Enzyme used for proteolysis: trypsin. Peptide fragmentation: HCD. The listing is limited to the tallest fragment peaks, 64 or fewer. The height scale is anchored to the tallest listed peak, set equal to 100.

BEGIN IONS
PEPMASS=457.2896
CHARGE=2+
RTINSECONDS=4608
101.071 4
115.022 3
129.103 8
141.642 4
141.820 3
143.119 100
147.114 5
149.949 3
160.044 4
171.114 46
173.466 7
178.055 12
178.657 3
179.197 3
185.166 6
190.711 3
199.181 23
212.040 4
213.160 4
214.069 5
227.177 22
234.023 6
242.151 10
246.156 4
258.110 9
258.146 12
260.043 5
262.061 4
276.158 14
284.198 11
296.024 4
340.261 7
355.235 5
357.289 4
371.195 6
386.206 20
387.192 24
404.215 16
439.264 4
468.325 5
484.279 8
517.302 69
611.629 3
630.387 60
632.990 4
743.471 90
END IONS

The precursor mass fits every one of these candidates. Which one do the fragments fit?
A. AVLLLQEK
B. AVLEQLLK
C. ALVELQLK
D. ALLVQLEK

It's A: AVLLLQEK. How many b and y ions match? 8 for A, 5 for B, 3 for C and 3 for D.

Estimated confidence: 0.99
Ion assignments: 101.071 imm Q, 129.103 y1-H2O, 143.119 a2, 147.114 y1, 171.114 b2, 185.166 int. VL-CO, 199.181 int. LL-CO, 213.160 int. VL, 227.177 int. LL, 242.151 int. LQ, 258.110 int. QE, 258.146 y2-H2O, 276.158 y2, 284.198 b3, 340.261 int. LLL, 355.235 int. LLQ, 371.195 int. LQE, 386.206 y3-H2O, 387.192 y3-NH3, 404.215 y3, 484.279 int. LLQE, 517.302 y4, 630.387 y5, 743.471 y6